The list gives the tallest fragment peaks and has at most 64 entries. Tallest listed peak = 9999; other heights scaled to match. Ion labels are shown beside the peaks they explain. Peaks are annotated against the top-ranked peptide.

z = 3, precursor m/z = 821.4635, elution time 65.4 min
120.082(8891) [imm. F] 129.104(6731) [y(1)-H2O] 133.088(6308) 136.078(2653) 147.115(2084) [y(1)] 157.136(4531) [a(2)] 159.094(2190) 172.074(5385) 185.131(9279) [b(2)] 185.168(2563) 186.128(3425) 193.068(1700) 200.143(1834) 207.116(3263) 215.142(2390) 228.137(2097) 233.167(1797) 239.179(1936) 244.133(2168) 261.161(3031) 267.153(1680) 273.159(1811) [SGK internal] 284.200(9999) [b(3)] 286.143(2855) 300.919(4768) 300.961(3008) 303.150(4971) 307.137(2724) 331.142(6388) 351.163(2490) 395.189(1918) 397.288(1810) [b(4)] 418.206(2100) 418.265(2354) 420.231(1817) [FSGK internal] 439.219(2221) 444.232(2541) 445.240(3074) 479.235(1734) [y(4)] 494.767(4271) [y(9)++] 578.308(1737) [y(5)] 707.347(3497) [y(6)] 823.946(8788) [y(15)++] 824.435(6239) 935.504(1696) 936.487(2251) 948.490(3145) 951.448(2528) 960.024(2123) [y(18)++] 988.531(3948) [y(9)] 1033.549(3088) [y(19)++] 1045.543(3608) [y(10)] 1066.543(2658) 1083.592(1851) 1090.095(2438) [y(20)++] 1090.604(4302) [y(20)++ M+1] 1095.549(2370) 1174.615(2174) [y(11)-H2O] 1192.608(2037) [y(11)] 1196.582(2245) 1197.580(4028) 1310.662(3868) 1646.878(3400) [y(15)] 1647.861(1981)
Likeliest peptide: ALVLFSGKPPFLFGPALEVNSMK
Match probability: 0.99
Runners-up: n/a
Mods: none
Chemical formula: C118H184N26O29S
Monoisotopic mass: 2461.3443 Da
Mass error: +9.9 ppm
Share of listed intensity explained: 44%
Bond coverage: 12 of 22
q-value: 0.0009

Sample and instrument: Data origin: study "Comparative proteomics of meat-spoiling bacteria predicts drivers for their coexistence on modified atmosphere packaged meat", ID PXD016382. Recorded for this sample: material: bacterial cells; medium: meat simulation medium; time: exponential growth phase. The proteins were cleaved with trypsin. The mass spectrometer used was Q Exactive HF-X, with HCD as the fragmentation method.